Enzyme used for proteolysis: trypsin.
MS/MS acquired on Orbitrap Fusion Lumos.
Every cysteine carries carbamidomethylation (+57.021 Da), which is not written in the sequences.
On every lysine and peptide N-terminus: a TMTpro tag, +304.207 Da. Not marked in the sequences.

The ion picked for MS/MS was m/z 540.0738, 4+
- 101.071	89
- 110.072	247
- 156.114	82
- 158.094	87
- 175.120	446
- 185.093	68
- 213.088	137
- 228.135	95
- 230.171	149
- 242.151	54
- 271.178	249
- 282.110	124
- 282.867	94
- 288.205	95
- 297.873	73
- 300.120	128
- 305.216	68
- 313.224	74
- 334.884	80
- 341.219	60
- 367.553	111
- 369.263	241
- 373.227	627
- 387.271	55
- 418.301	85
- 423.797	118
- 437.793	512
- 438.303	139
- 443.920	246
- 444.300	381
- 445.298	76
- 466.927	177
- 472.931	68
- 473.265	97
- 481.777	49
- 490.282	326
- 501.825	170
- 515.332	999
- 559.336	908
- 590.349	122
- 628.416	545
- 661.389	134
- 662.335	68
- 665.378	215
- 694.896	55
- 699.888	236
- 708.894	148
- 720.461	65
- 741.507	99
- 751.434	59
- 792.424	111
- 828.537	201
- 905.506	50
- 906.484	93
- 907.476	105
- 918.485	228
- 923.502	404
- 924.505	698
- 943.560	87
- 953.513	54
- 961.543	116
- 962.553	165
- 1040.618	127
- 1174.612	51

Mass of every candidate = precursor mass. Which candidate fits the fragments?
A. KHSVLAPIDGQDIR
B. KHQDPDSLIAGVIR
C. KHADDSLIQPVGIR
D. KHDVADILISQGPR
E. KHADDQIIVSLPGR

B: KHQDPDSLIAGVIR. Ion matches (b and y): 4 for A, 20 for B, 6 for C, 4 for D and 3 for E.

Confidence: 99%
Fragment ions: 101.071 [imm(Q)]; 110.072 [imm(H)]; 158.094 [y1-NH3]; 175.120 [y1]; 185.093 [int DP-CO]; 213.088 [int DP]; 228.135 [int AGV]; 242.151 [int IAG]; 271.178 [y2-NH3]; 282.110 [int PDS-H2O]; 288.205 [y2]; 300.120 [int PDS]; 305.216 [tag ion]; 334.884 [b3^3]; 341.219 [int IAGV]; 369.263 [b1^2]; 373.227 [b4^3]; 387.271 [y3]; 437.793 [b2^2]; 443.920 [b6^3]; 444.300 [y4]; 472.931 [b7^3]; 473.265 [b7^3 M+1]; 501.825 [b3^2]; 515.332 [y5]; 559.336 [b4^2]; 628.416 [y6]; 665.378 [b6^2]; 699.888 [b7-H2O^2]; 708.894 [b7^2]; 741.507 [y7]; 828.537 [y8]; 943.560 [y9]; 1040.618 [y10]